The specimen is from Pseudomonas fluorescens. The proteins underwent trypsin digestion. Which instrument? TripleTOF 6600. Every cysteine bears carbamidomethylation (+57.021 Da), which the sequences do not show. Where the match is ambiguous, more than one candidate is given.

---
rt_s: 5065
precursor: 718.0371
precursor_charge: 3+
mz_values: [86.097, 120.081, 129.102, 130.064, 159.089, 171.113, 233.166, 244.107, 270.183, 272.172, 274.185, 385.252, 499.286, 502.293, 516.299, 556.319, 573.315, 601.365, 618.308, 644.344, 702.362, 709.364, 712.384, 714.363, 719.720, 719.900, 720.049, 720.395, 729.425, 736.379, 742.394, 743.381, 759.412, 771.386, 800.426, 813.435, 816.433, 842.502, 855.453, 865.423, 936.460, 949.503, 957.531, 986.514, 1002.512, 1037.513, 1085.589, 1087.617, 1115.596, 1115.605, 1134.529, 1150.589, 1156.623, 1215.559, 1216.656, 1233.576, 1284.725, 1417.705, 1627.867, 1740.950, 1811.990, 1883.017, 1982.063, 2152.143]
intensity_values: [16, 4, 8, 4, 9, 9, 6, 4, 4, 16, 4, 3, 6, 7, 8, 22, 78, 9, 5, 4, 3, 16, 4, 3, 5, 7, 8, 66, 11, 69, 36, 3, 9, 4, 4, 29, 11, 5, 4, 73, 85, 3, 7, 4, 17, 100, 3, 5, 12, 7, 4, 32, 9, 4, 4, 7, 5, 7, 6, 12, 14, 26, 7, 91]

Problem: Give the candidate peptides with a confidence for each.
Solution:
1) FLKGQGQGWLTAEYGMLPR, probability 99%

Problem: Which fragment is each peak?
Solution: 272.172 -> y2, 385.252 -> y3, 516.299 -> y4, 573.315 -> y5, 736.379 -> y6, 865.423 -> y7, 936.460 -> y8, 1037.513 -> y9, 1150.589 -> y10, 759.412 -> b7, 816.433 -> b8, 1002.512 -> b9, 1115.596 -> b10, 1216.656 -> b11, 644.344 -> b12^2, 556.319 -> b5-18, 742.394 -> b7-17, 233.166 -> a2, 244.107 -> int. GW, 86.097 -> immonium L/I, 120.081 -> immonium F, 159.089 -> immonium W

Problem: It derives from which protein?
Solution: Ribonuclease PH (rph, Q3K4M0), residues 51 to 69.